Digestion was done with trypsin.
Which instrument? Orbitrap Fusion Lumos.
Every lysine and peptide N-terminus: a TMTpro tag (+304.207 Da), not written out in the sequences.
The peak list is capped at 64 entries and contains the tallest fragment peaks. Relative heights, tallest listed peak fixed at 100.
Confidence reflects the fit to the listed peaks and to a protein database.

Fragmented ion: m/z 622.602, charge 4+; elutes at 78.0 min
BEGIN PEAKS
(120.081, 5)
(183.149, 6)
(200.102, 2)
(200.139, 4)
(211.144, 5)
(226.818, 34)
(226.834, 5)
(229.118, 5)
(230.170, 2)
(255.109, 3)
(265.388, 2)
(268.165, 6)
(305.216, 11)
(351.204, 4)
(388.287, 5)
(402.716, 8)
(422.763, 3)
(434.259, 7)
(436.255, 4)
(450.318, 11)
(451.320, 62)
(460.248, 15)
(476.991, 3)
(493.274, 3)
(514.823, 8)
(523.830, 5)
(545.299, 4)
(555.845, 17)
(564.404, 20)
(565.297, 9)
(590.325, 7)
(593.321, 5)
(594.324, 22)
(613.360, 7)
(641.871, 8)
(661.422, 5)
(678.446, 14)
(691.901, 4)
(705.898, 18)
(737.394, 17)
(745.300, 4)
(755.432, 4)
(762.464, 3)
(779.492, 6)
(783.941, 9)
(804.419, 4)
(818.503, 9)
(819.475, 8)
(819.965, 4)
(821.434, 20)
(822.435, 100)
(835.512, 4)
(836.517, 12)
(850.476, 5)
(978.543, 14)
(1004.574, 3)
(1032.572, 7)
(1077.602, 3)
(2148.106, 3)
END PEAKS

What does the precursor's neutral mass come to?
It comes to 2486.379 Da, via (m/z − 1.00728) × 4.

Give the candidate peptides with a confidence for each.
EMIKDGQVGAIFNTVTR
Chance of being right: 99%

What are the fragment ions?
590.325: y5; 737.394: y6; 850.476: y7; 978.543: y9; 1077.602: y10; 434.259: b1; 565.297: b2; 555.845: b4(2+); 613.360: b5(2+); 641.871: b6(2+); 705.898: b7(2+); 755.432: b8(2+); 783.941: b9(2+); 594.324: y11-H2O(2+); 661.422: internal-IKD; 120.081: Imm-F; 305.216: whole tag
Apparently also in the isolation window: MGTLDPLGTNIK (3+, m/z 623.37): 451.320: y1; 493.274: b2; 564.404: y2; 678.446: y3; 779.492: y4; 822.435: b5; 836.517: y5; 1032.572: b7